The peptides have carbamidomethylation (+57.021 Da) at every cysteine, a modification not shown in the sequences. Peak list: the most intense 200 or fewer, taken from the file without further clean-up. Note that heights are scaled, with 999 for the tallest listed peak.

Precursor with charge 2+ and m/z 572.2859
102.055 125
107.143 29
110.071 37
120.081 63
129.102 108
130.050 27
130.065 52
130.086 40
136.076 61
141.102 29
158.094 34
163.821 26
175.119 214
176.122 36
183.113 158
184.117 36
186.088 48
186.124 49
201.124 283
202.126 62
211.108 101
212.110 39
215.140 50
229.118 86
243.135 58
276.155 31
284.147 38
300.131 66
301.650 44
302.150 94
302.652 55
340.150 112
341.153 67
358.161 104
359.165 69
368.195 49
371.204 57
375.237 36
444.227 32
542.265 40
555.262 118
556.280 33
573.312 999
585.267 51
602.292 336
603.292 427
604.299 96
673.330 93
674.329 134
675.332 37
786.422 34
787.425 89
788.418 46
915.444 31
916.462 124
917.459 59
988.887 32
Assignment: EVELAPGASDR (99%)
PTMs: none | Matched intensity: 35% | Cleavages seen: 5 of 10 | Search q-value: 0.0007 | Residues whose order the peaks leave open: E1-V2, P6-D10
Matched peaks: a1 (102.055); y1-17 (158.094); y1 (175.119); y1 isotope (176.122); a2 (201.124); a2 isotope (202.126); b2-18 (211.108); b2-18 isotope (212.110); int. EL-28 (215.140); b2 (229.118); int. EL (243.135); y6(2+) (301.650); b3-18 (340.150); b3 (358.161); y6-17 (585.267); y6 (602.292); y7 (673.330); y8 (786.422); y9 (915.444)

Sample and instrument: enzyme=trypsin. Acquisition details: instrument Orbitrap Exploris 240, fragmentation HCD.